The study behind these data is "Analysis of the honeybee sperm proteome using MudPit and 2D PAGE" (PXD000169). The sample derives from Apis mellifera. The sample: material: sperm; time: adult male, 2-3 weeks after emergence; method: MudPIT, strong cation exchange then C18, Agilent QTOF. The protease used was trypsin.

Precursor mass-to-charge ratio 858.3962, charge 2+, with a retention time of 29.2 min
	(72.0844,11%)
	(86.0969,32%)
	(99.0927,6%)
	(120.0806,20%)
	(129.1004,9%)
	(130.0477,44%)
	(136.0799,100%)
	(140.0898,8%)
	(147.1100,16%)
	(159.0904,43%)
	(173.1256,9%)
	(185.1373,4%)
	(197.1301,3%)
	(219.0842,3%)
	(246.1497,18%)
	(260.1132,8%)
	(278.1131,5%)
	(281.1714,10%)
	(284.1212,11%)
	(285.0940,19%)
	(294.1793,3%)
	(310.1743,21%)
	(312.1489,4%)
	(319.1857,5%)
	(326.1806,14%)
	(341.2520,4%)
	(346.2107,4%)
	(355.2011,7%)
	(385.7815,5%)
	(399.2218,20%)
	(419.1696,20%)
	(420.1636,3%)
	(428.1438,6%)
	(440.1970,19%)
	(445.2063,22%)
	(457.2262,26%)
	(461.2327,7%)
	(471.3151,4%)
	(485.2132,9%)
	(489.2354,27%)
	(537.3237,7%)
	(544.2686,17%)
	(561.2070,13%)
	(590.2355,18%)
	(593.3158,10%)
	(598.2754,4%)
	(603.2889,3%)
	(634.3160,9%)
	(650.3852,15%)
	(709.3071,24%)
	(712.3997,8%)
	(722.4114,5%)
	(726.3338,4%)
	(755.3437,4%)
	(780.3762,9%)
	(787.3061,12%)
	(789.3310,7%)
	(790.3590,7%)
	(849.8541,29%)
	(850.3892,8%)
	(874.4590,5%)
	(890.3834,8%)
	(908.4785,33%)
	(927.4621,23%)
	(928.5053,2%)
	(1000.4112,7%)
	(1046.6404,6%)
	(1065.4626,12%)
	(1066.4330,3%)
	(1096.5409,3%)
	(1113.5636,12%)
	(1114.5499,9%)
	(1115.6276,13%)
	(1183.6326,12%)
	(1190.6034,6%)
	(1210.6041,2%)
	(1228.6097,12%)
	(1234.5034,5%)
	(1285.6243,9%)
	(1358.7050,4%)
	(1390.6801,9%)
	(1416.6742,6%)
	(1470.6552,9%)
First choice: [-17.0265]-QTIYNWFNEVQYK
ID confidence: fairly high
Other possibilities: none close
Mods: cyclisation to pyroglutamate on the N-terminus
Chemical formula: C82H110N18O23
Theoretical neutral mass: 1714.7991 Da
Mass error: -12.4 ppm
Share of listed intensity explained: 26%
Bond coverage: 8 of 12
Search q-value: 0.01
Measured neutral mass: 1714.778 Da
Residues the ladder does not order: Q1-I3, N8-E9, V10-Q11
Assignments:
m/z 86.0969: immonium L/I
m/z 120.0806: immonium F
m/z 129.1004: y1-H2O
m/z 147.1100: y1
m/z 159.0904: immonium W
m/z 310.1743: y2
m/z 326.1806: b3
m/z 489.2354: b4
m/z 537.3237: y4
m/z 603.2889: b5
m/z 780.3762: y6
m/z 789.3310: b6
m/z 927.4621: y7
m/z 1096.5409: y8-NH3
m/z 1113.5636: y8
m/z 1114.5499: y8 isotope
m/z 1210.6041: y9-NH3
m/z 1390.6801: y10